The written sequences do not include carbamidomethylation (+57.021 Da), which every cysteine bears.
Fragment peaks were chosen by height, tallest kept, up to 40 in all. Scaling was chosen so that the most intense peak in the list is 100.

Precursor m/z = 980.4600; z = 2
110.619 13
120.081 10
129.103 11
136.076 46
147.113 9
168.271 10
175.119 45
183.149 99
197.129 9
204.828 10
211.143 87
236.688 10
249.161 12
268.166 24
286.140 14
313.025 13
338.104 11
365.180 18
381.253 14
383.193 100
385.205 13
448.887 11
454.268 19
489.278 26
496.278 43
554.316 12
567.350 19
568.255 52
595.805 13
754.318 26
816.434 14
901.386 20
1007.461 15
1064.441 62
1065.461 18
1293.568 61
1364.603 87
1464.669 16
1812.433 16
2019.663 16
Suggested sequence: LPIGDVATQYFADRDMF as its M+1 isotope
Estimated confidence: fairly confident
Calculated monoisotopic mass: 1957.9244 Da
Bond coverage: 9 of 16
Species: Homo sapiens
Measured neutral mass: 1958.905 Da (M+1 peak)
Order taken from the database: L1-P2, I3-G4, T8-Q9, A12-D13, R14-F17
Interpreted peaks: 383.193 = int(PIGD), 183.149 = a2, 211.143 = b2, 1364.603 = y11, 1064.441 = y8, 1293.568 = y10, 568.255 = y4, 136.076 = immonium Y, 496.278 = b5, 754.318 = y6, 268.166 = int(PIG), 901.386 = y7, 381.253 = b4, 286.140 = int(IGD), 385.205 = int(IGDV), 120.081 = immonium F

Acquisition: Source species: Homo sapiens. Fragmentation: HCD.